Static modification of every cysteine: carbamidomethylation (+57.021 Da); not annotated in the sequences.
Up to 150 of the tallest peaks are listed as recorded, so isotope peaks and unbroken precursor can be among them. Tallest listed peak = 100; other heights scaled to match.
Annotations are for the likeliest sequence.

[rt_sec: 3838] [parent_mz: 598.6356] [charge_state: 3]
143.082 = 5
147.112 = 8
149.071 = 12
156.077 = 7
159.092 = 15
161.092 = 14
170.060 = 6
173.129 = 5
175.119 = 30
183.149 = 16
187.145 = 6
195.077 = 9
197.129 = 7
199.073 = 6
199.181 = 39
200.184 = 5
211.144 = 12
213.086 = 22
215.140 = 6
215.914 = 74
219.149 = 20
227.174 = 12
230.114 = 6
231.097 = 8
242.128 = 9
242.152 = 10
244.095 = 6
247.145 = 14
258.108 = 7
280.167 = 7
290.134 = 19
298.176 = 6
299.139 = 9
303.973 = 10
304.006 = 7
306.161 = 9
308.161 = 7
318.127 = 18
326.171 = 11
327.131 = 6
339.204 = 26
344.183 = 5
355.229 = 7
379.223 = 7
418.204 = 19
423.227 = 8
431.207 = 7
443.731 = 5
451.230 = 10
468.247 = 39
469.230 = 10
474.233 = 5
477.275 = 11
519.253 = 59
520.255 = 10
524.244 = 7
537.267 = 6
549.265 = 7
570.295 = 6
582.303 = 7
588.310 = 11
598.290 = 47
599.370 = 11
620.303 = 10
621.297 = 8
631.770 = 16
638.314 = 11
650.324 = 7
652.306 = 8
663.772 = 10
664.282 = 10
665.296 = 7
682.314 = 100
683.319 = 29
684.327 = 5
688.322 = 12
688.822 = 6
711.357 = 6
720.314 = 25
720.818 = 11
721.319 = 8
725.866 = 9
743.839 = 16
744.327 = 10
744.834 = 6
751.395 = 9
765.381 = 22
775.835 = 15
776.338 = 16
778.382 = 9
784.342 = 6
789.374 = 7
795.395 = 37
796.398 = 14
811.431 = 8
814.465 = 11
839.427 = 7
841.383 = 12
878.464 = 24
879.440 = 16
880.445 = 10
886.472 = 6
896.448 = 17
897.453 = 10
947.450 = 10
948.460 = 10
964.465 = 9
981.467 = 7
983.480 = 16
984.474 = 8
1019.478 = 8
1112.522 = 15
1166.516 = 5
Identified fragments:
m/z 175.119: y1+ +R
m/z 418.204: y3+ +QD
m/z 519.253: y4+ +T
m/z 682.314: y5+ +Y
m/z 795.395: y6+ +L
m/z 896.448: y7+ +T
m/z 983.480: y8+ +S
m/z 1112.522: y9+ +E
m/z 725.866: y12++ +PLQ
m/z 231.097: b2+ +ET
m/z 344.183: b3+ +I
m/z 213.086: b2-H2O+
m/z 326.171: b3-H2O+
m/z 423.227: b4-H2O+
m/z 897.453: precursor++
m/z 339.204: int PLQ
m/z 468.247: int PLQE
m/z 520.255: y4+ M+1
m/z 683.319: y5+ M+1
m/z 684.327: y5+ M+2
m/z 796.398: y6+ M+1
Ranking: {"ETIPLQESTLYTQDR": "near certain"}
Modified residues: none
Formula: C77H124N20O29
Mass error: +0.4 ppm
Bonds covered: 10 of 14
Neutral mass: 1792.885 Da
Residues whose order the peaks leave open: E1-T2, P4-Q6, Q13-D14

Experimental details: Source organism: Bos taurus. Recorded for this sample: material: hypothalamic arcuate nucleus. The protein sample was treated with trypsin for digestion. Which instrument and fragmentation? Q Exactive HF and HCD.